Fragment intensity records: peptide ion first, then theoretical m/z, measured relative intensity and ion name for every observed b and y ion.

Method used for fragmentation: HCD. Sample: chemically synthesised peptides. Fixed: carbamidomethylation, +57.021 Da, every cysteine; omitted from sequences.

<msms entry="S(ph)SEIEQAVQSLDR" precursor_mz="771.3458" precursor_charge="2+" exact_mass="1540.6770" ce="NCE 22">
<ms2>
<Peak mz="175.119" intensity="800" assignment="y1+"/>
<Peak mz="255.038" intensity="1200" assignment="b2+"/>
<Peak mz="290.146" intensity="2400" assignment="y2+"/>
<Peak mz="384.080" intensity="4600" assignment="b3+"/>
<Peak mz="403.230" intensity="1300" assignment="y3+"/>
<Peak mz="458.746" intensity="100" assignment="y8++"/>
<Peak mz="490.262" intensity="6099" assignment="y4+"/>
<Peak mz="497.164" intensity="3701" assignment="b4+"/>
<Peak mz="523.267" intensity="100" assignment="y9++"/>
<Peak mz="579.809" intensity="1400" assignment="y10++"/>
<Peak mz="618.321" intensity="8101" assignment="y5+"/>
<Peak mz="626.207" intensity="1899" assignment="b5+"/>
<Peak mz="644.331" intensity="1300" assignment="y11++"/>
<Peak mz="717.389" intensity="5698" assignment="y6+"/>
<Peak mz="754.266" intensity="1000" assignment="b6+"/>
<Peak mz="788.426" intensity="6099" assignment="y7+"/>
<Peak mz="825.303" intensity="2200" assignment="b7+"/>
<Peak mz="916.485" intensity="6299" assignment="y8+"/>
<Peak mz="924.371" intensity="1500" assignment="b8+"/>
<Peak mz="1045.527" intensity="10000" assignment="y9+"/>
<Peak mz="1052.430" intensity="1000" assignment="b9+"/>
<Peak mz="1139.462" intensity="300" assignment="b10+"/>
<Peak mz="1158.611" intensity="3799" assignment="y10+"/>
<Peak mz="1252.546" intensity="300" assignment="b11+"/>
<Peak mz="1287.654" intensity="200" assignment="y11+"/>
</ms2>
</msms>

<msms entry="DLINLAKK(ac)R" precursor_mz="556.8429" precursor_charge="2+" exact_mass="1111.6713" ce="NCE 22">
<ms2>
<Peak mz="175.119" intensity="2000" assignment="y1+"/>
<Peak mz="229.118" intensity="5601" assignment="b2+"/>
<Peak mz="342.202" intensity="3501" assignment="b3+"/>
<Peak mz="345.224" intensity="800" assignment="y2+"/>
<Peak mz="386.245" intensity="5498" assignment="y6++"/>
<Peak mz="442.787" intensity="9199" assignment="y7++"/>
<Peak mz="456.245" intensity="2200" assignment="b4+"/>
<Peak mz="473.319" intensity="2900" assignment="y3+"/>
<Peak mz="499.329" intensity="10000" assignment="y8++"/>
<Peak mz="544.357" intensity="7300" assignment="y4+"/>
<Peak mz="569.329" intensity="2500" assignment="b5+"/>
<Peak mz="657.441" intensity="3301" assignment="y5+"/>
<Peak mz="771.484" intensity="8301" assignment="y6+"/>
<Peak mz="884.568" intensity="1300" assignment="y7+"/>
<Peak mz="938.567" intensity="800" assignment="b8+"/>
</ms2>
</msms>

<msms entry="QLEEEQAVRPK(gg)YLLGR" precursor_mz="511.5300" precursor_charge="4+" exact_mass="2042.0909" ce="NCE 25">
<ms2>
<Peak mz="175.119" intensity="200" assignment="y1+"/>
<Peak mz="229.658" intensity="200" assignment="y4++"/>
<Peak mz="232.140" intensity="1100" assignment="y2+"/>
<Peak mz="242.150" intensity="400" assignment="b2+"/>
<Peak mz="345.224" intensity="3401" assignment="y3+"/>
<Peak mz="371.193" intensity="300" assignment="b3+"/>
<Peak mz="405.916" intensity="200" assignment="y9+++"/>
<Peak mz="429.595" intensity="500" assignment="y10+++"/>
<Peak mz="458.309" intensity="1700" assignment="y4+"/>
<Peak mz="472.281" intensity="300" assignment="y11+++"/>
<Peak mz="480.785" intensity="1000" assignment="y7++"/>
<Peak mz="500.235" intensity="900" assignment="b4+"/>
<Peak mz="515.295" intensity="200" assignment="y12+++"/>
<Peak mz="542.275" intensity="100" assignment="b9++"/>
<Peak mz="558.309" intensity="300" assignment="y13+++"/>
<Peak mz="558.835" intensity="2900" assignment="y8++"/>
<Peak mz="601.323" intensity="400" assignment="y14+++"/>
<Peak mz="608.370" intensity="6499" assignment="y9++"/>
<Peak mz="621.372" intensity="800" assignment="y5+"/>
<Peak mz="629.278" intensity="1100" assignment="b5+"/>
<Peak mz="639.018" intensity="100" assignment="y15+++"/>
<Peak mz="643.888" intensity="10000" assignment="y10++"/>
<Peak mz="707.917" intensity="2100" assignment="y11++"/>
<Peak mz="757.336" intensity="500" assignment="b6+"/>
<Peak mz="772.439" intensity="500" assignment="y12++"/>
<Peak mz="836.960" intensity="200" assignment="y13++"/>
<Peak mz="960.562" intensity="300" assignment="y7+"/>
</ms2>
</msms>

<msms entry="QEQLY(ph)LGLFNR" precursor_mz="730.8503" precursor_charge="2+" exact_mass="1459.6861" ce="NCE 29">
<ms2>
<Peak mz="175.119" intensity="800" assignment="y1+"/>
<Peak mz="258.108" intensity="2200" assignment="b2+"/>
<Peak mz="289.162" intensity="1500" assignment="y2+"/>
<Peak mz="386.167" intensity="1700" assignment="b3+"/>
<Peak mz="436.230" intensity="4099" assignment="y3+"/>
<Peak mz="499.251" intensity="400" assignment="b4+"/>
<Peak mz="538.270" intensity="1100" assignment="y8++"/>
<Peak mz="549.314" intensity="1600" assignment="y4+"/>
<Peak mz="602.300" intensity="700" assignment="y9++"/>
<Peak mz="606.336" intensity="8599" assignment="y5+"/>
<Peak mz="719.420" intensity="10000" assignment="y6+"/>
<Peak mz="742.281" intensity="300" assignment="b5+"/>
<Peak mz="855.365" intensity="200" assignment="b6+"/>
<Peak mz="912.386" intensity="100" assignment="b7+"/>
<Peak mz="962.450" intensity="9702" assignment="y7+"/>
<Peak mz="1075.534" intensity="6401" assignment="y8+"/>
<Peak mz="1203.592" intensity="400" assignment="y9+"/>
<Peak mz="1332.635" intensity="300" assignment="y10+"/>
</ms2>
</msms>

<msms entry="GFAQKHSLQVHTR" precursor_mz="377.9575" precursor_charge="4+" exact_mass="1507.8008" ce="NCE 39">
<ms2>
<Peak mz="175.119" intensity="10000" assignment="y1+"/>
<Peak mz="205.097" intensity="920" assignment="b2+"/>
<Peak mz="207.116" intensity="1379" assignment="y3++"/>
<Peak mz="256.651" intensity="115" assignment="y4++"/>
<Peak mz="276.167" intensity="3909" assignment="y2+"/>
<Peak mz="335.177" intensity="690" assignment="b6++"/>
<Peak mz="369.212" intensity="1265" assignment="y9+++"/>
<Peak mz="413.226" intensity="5059" assignment="y3+"/>
<Peak mz="489.267" intensity="690" assignment="y8++"/>
<Peak mz="512.294" intensity="3218" assignment="y4+"/>
<Peak mz="553.315" intensity="230" assignment="y9++"/>
<Peak mz="640.353" intensity="2413" assignment="y5+"/>
<Peak mz="753.437" intensity="1724" assignment="y6+"/>
<Peak mz="840.469" intensity="4138" assignment="y7+"/>
<Peak mz="977.528" intensity="690" assignment="y8+"/>
</ms2>
</msms>

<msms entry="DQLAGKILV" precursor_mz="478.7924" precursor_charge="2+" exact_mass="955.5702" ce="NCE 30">
<ms2>
<Peak mz="118.086" intensity="1400" assignment="y1+"/>
<Peak mz="231.170" intensity="1000" assignment="y2+"/>
<Peak mz="244.093" intensity="10000" assignment="b2+"/>
<Peak mz="344.254" intensity="100" assignment="y3+"/>
<Peak mz="357.177" intensity="2100" assignment="b3+"/>
<Peak mz="428.214" intensity="600" assignment="b4+"/>
<Peak mz="472.349" intensity="200" assignment="y4+"/>
<Peak mz="485.235" intensity="300" assignment="b5+"/>
<Peak mz="529.371" intensity="2400" assignment="y5+"/>
<Peak mz="600.408" intensity="3799" assignment="y6+"/>
<Peak mz="613.330" intensity="500" assignment="b6+"/>
<Peak mz="713.492" intensity="3101" assignment="y7+"/>
<Peak mz="726.414" intensity="2300" assignment="b7+"/>
<Peak mz="839.499" intensity="800" assignment="b8+"/>
</ms2>
</msms>

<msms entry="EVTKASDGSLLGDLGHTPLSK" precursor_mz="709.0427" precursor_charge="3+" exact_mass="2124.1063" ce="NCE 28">
<ms2>
<Peak mz="147.113" intensity="3076" assignment="y1+"/>
<Peak mz="229.118" intensity="3076" assignment="b2+"/>
<Peak mz="234.145" intensity="3845" assignment="y2+"/>
<Peak mz="341.698" intensity="769" assignment="y6++"/>
<Peak mz="370.208" intensity="1538" assignment="y7++"/>
<Peak mz="426.751" intensity="2307" assignment="y8++"/>
<Peak mz="444.282" intensity="5386" assignment="y4+"/>
<Peak mz="512.775" intensity="2307" assignment="y10++"/>
<Peak mz="529.298" intensity="1538" assignment="b5+"/>
<Peak mz="545.329" intensity="1538" assignment="y5+"/>
<Peak mz="569.317" intensity="3845" assignment="y11++"/>
<Peak mz="616.330" intensity="1538" assignment="b6+"/>
<Peak mz="682.388" intensity="1538" assignment="y6+"/>
<Peak mz="731.357" intensity="769" assignment="b7+"/>
<Peak mz="739.410" intensity="5386" assignment="y7+"/>
<Peak mz="755.399" intensity="769" assignment="y15++"/>
<Peak mz="790.899" intensity="2307" assignment="b16++"/>
<Peak mz="798.915" intensity="3845" assignment="y16++"/>
<Peak mz="834.434" intensity="5386" assignment="y17++"/>
<Peak mz="841.423" intensity="2307" assignment="b17++"/>
<Peak mz="852.494" intensity="2307" assignment="y8+"/>
<Peak mz="875.411" intensity="4614" assignment="b9+"/>
<Peak mz="898.481" intensity="2307" assignment="y18++"/>
<Peak mz="946.492" intensity="2307" assignment="b19++"/>
<Peak mz="949.005" intensity="3845" assignment="y19++"/>
<Peak mz="967.521" intensity="1538" assignment="y9+"/>
<Peak mz="988.495" intensity="5386" assignment="b10+"/>
<Peak mz="1024.542" intensity="10000" assignment="y10+"/>
<Peak mz="1101.579" intensity="1538" assignment="b11+"/>
<Peak mz="1137.626" intensity="3076" assignment="y11+"/>
</ms2>
</msms>

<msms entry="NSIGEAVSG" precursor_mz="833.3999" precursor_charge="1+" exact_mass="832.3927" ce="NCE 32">
<ms2>
<Peak mz="163.071" intensity="1300" assignment="y2+"/>
<Peak mz="202.082" intensity="7500" assignment="b2+"/>
<Peak mz="262.140" intensity="1000" assignment="y3+"/>
<Peak mz="315.166" intensity="10000" assignment="b3+"/>
<Peak mz="333.177" intensity="600" assignment="y4+"/>
<Peak mz="372.188" intensity="3701" assignment="b4+"/>
<Peak mz="501.230" intensity="3000" assignment="b5+"/>
<Peak mz="572.267" intensity="5098" assignment="b6+"/>
<Peak mz="671.336" intensity="1600" assignment="b7+"/>
<Peak mz="758.368" intensity="700" assignment="b8+"/>
</ms2>
</msms>

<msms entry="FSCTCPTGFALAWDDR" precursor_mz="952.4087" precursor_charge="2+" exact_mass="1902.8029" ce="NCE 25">
<ms2>
<Peak mz="175.119" intensity="500" assignment="y1+"/>
<Peak mz="290.146" intensity="1250" assignment="y2+"/>
<Peak mz="395.138" intensity="750" assignment="b3+"/>
<Peak mz="405.173" intensity="2749" assignment="y3+"/>
<Peak mz="496.186" intensity="500" assignment="b4+"/>
<Peak mz="591.252" intensity="2749" assignment="y4+"/>
<Peak mz="656.217" intensity="2500" assignment="b5+"/>
<Peak mz="662.289" intensity="3250" assignment="y5+"/>
<Peak mz="775.373" intensity="1500" assignment="y6+"/>
<Peak mz="835.359" intensity="1500" assignment="y14++"/>
<Peak mz="846.410" intensity="2500" assignment="y7+"/>
<Peak mz="1129.444" intensity="500" assignment="b10+"/>
<Peak mz="1242.528" intensity="500" assignment="b11+"/>
<Peak mz="1248.601" intensity="10000" assignment="y11+"/>
<Peak mz="1509.679" intensity="750" assignment="y13+"/>
</ms2>
</msms>